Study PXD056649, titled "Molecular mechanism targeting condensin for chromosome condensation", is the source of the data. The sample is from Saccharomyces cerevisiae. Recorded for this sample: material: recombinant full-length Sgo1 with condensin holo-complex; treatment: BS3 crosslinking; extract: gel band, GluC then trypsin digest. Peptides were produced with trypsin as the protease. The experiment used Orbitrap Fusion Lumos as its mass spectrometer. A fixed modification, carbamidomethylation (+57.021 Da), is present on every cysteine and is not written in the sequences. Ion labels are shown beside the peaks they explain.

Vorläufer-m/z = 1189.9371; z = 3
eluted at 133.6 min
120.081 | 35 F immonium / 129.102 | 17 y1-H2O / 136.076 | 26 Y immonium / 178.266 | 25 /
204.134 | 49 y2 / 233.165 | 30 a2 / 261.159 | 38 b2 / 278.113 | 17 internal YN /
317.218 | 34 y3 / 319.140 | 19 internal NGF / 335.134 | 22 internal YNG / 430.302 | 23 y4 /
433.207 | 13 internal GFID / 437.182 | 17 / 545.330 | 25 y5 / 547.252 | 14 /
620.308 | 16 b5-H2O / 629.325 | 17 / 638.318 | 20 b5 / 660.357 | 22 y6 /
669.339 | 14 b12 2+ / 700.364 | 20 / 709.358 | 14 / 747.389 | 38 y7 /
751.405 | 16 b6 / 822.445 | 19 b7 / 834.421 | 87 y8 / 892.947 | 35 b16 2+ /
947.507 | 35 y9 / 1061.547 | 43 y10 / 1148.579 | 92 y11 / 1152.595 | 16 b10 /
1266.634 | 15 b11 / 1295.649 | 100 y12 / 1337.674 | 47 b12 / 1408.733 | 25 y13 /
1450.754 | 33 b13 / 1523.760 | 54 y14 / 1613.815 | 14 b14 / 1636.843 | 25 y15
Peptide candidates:
1. LFFTELASKDNAIYNGFIDIFSNLSSDDLLGK | near certain
Modifications: none
Calculated monoisotopic mass: 3566.7821 Da
Precursor mass error: +2.1 ppm
Explained intensity: 91%
From protein: Condensin complex subunit 1 (YCS4, Q06156)
Residues: 1073-1104
Species: Saccharomyces cerevisiae
Precursor neutral mass: 3566.789 Da